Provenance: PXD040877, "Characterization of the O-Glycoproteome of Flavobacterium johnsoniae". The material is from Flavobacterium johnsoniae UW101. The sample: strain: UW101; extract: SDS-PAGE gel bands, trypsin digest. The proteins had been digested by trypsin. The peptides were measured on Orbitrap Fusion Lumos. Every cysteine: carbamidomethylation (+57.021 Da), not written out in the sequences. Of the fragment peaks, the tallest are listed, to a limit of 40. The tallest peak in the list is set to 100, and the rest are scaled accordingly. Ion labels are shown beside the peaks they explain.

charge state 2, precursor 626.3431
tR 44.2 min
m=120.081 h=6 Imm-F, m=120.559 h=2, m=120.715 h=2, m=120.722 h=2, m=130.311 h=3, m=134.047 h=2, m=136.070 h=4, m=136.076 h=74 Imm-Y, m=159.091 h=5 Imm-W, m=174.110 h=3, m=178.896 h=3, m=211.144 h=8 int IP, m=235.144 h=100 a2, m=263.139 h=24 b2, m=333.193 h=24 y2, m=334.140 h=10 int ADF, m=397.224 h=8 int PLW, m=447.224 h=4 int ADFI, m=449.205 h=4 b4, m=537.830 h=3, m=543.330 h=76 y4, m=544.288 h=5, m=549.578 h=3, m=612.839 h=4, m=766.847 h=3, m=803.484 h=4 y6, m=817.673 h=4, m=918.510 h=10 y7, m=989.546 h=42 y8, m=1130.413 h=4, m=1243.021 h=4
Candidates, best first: {"YVADFIPLWK": 0.99}
Elemental formula: C64H90N12O14
Calculated monoisotopic mass: 1250.6699 Da
Precursor mass error: +1.4 ppm
Explained intensity: 89%
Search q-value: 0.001
Protein match: YD repeat protein (Fjoh_0606, A5FMC0)
Protein's organism: Flavobacterium johnsoniae
Neutral mass: 1250.672 Da